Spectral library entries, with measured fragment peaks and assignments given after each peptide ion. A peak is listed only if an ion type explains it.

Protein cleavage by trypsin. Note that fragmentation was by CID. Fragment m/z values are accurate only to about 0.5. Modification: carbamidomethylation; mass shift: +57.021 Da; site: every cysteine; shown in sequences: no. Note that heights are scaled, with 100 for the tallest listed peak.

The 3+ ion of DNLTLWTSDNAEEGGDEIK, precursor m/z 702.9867
557.14 [15.0] = b5
561.21 [12.2] = y5
618.23 [27.3] = y6
632.30 [30.8] = y12 2+
682.93 [100.0] = y13 2+
743.34 [42.6] = b6
744.40 [12.9] = b6 isotope
747.27 [25.5] = y7
748.35 [11.1] = y7 isotope
776.02 [48.3] = y14 2+
844.35 [16.1] = b7
876.34 [12.8] = y8
882.93 [20.2] = y16 2+
981.11 [27.1] = b18 2+
Match probability: 99%